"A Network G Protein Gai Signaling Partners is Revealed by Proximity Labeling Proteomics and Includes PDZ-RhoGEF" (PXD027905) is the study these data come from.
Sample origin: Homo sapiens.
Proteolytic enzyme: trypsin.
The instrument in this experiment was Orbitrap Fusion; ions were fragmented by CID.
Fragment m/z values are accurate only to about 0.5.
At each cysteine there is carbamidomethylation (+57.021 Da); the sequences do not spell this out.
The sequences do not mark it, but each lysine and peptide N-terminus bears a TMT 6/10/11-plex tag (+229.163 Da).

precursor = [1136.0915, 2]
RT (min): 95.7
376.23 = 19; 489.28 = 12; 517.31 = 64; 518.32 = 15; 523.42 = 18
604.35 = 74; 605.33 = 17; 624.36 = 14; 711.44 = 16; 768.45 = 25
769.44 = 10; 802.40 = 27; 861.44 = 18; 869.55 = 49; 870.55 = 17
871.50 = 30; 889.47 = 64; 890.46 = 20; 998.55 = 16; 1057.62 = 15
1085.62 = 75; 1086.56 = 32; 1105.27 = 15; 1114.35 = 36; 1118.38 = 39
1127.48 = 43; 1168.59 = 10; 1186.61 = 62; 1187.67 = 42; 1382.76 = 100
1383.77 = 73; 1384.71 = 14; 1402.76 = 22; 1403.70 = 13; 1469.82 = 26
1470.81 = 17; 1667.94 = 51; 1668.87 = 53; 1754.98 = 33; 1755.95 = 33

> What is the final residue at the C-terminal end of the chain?
K, lysine.

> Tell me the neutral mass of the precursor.
2270.168 Da = 2 × (m/z − 1.00728).

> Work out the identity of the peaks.
376.23 (y1+), 489.28 (a3+), 517.31 (b3+), 518.32 (b3+ isotope), 523.42 (y2+), 604.35 (b4+), 605.33 (b4+ isotope), 624.36 (y3+), 711.44 (y4+), 768.45 (y5+), 769.44 (y5+ isotope), 802.40 (b6+), 861.44 (a7+), 869.55 (y6+), 870.55 (y6+ isotope), 871.50 (b7-H2O+), 889.47 (b7+), 890.46 (b7+ isotope), 998.55 (y7+), 1057.62 (a9+), 1085.62 (y8+ or b9+), 1127.48 (prec-H2O++), 1168.59 (b10-H2O+ or y9-H2O+), 1186.61 (y9+), 1187.67 (y9+ isotope), 1382.76 (y11+), 1383.77 (y11+ isotope), 1402.76 (b12+), 1403.70 (b12+ isotope), 1469.82 (y12+), 1470.81 (y12+ isotope), 1667.94 (y14+), 1668.87 (y14+ isotope), 1754.98 (y15+), 1755.95 (y15+ isotope)

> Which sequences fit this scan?
SAESPTSPVTSETGSTFK (0.99)

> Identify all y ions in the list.
y1, y2, y3, y4, y5, y6, y7, y9, y11, y12, y14 and y15.

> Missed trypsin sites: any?
No.

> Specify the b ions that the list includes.
b3, b4, b6, b7 and b12.

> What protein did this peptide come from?
A-kinase anchor protein 12 (AKAP12, Q02952), residues 280 to 297.